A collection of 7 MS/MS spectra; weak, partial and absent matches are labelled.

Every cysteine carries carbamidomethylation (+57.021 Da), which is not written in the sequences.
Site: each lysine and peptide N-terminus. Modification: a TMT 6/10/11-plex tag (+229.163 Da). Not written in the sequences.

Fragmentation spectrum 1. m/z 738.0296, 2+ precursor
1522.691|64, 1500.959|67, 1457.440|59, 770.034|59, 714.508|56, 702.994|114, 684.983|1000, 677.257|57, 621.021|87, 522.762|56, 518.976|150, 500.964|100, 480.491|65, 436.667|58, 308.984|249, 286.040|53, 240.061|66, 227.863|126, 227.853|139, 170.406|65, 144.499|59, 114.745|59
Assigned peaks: none
Plausible peptides: unidentified

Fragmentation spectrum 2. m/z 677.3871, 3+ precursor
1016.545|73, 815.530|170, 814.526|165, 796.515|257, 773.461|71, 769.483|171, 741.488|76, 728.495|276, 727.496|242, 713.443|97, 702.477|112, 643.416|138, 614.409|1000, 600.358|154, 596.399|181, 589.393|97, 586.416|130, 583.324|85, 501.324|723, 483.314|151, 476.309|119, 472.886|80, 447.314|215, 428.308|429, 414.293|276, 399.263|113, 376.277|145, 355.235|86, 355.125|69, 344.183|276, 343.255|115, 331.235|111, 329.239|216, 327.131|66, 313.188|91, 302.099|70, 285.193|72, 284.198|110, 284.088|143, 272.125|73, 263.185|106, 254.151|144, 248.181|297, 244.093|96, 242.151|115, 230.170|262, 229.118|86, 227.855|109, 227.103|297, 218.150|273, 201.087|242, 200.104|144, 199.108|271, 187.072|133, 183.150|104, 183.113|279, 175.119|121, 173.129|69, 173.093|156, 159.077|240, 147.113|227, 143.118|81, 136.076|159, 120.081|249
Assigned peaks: none
Plausible peptides: unknown

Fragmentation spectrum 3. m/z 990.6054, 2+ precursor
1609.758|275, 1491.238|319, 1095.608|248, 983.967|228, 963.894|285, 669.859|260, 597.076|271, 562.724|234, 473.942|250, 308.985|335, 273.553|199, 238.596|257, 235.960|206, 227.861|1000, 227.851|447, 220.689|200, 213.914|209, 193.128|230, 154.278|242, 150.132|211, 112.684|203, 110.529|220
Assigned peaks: none
Plausible peptides: unidentified

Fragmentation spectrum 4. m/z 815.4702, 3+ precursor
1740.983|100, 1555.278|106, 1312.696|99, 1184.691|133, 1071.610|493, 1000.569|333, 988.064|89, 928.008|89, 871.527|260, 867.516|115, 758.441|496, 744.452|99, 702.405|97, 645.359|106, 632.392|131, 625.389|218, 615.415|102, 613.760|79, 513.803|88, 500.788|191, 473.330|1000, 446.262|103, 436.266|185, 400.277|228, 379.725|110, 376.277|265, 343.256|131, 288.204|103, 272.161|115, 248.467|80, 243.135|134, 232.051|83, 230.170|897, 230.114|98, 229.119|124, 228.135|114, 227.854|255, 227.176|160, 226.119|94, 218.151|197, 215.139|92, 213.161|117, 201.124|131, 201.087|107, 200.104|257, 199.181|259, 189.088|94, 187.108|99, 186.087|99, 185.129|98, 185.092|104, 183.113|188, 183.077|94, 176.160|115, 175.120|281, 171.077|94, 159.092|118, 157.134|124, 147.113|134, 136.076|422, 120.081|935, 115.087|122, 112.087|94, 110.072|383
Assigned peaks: none
Plausible peptides: no peptide assigned

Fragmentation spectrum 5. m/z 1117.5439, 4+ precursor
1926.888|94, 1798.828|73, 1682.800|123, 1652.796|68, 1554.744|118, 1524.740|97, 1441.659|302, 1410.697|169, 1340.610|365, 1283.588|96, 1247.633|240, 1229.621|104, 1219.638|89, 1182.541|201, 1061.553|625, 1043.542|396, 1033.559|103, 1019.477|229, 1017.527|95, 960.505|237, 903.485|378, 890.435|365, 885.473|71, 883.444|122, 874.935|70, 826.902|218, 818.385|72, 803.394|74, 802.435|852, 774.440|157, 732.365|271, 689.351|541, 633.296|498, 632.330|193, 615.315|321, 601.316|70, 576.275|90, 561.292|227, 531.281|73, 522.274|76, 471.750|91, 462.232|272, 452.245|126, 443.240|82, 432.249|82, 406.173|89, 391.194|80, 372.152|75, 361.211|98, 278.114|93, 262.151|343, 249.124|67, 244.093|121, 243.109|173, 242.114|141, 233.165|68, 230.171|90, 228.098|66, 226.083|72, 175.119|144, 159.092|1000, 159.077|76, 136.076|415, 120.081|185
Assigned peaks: none
Plausible peptides: none found

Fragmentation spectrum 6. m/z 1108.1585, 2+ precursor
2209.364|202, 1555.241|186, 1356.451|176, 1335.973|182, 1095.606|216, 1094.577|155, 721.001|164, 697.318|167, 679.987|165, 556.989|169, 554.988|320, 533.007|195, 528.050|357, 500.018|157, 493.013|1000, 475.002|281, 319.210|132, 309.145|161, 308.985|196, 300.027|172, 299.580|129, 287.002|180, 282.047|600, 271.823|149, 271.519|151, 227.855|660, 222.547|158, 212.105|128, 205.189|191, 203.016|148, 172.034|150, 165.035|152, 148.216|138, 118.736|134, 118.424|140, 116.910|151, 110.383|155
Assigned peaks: none
Plausible peptides: no reliable match

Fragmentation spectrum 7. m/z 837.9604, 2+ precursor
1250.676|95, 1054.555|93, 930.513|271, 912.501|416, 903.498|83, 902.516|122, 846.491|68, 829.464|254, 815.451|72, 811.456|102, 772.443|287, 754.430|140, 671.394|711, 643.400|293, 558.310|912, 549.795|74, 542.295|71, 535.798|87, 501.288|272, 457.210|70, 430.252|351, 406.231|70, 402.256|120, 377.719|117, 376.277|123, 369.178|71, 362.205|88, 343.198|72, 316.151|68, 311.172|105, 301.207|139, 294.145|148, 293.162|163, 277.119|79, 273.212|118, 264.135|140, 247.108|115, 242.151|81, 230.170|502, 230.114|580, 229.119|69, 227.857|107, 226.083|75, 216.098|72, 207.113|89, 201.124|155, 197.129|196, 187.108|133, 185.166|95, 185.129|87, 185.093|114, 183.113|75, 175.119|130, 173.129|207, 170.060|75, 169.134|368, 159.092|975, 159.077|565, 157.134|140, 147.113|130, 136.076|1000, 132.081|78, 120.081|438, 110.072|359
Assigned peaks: none
Plausible peptides: no confident match

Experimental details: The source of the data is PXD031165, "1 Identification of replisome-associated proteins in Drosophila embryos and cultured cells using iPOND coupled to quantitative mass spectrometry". The specimen is from Drosophila melanogaster. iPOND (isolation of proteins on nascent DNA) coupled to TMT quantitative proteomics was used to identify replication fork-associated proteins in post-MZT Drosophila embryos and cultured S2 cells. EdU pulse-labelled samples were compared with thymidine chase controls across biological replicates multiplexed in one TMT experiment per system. The protein sample was treated with trypsin for digestion. Spectra were acquired by HCD fragmentation.